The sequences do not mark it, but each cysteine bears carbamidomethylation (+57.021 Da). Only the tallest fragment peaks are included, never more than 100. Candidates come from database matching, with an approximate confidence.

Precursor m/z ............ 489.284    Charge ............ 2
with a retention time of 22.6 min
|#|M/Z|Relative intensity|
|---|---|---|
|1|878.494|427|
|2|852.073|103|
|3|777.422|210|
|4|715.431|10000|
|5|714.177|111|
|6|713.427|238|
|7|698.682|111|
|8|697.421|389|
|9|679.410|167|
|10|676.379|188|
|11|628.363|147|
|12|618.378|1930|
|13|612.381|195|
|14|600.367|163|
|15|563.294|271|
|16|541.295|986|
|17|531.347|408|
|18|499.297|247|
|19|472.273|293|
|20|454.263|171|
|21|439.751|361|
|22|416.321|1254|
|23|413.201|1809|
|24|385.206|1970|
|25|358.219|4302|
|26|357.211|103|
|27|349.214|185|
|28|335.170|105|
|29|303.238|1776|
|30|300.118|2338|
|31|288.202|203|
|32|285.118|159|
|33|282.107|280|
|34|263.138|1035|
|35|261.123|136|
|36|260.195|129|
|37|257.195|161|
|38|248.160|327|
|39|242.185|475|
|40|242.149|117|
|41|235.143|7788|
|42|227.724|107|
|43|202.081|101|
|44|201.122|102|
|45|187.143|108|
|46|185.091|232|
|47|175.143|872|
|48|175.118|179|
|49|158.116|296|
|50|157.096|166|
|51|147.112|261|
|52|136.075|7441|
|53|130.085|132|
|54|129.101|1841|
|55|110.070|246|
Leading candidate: VYPSDIK[+28.0313]K
Confidence in the match: high
Chemical formula: C46H76N10O13; Theoretical neutral mass: 976.5593 Da; Bonds covered: 7 of 7; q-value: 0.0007; From protein: Uncharacterized protein (Fjoh_2533, A5FGV6); Protein positions: 104-111; Protein's organism: Flavobacterium johnsoniae; Measured neutral mass: 976.553 Da; Residues the ladder does not order: none
Peaks accounted for: {"y1-18": 129.10, "y1-17": 130.09, "Y immonium": 136.08, "y1": 147.11, "internal PS-28": 157.10, "internal PS": 185.09, "a2": 235.14, "internal YP": 261.12, "b2": 263.14, "internal PSD-18": 282.11, "internal PSD": 300.12, "y2": 303.24, "y6-18^2": 349.21, "y6^2": 358.22, "internal PSDI": 413.20, "y3": 416.32, "y7^2": 439.75, "internal SDIK[+28.0313]": 472.27, "y4": 531.35, "y5-18": 600.37, "y5": 618.38, "y6-18": 697.42, "y6": 715.43, "y7": 878.49}

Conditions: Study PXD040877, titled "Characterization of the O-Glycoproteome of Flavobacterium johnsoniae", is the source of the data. Sample origin: Flavobacterium johnsoniae UW101. Sample conditions: strain: UW101; material: soluble fraction; extract: SDS-PAGE gel bands, trypsin digest. The sample was digested using trypsin. Measurements were performed with Orbitrap Fusion Lumos as the instrument.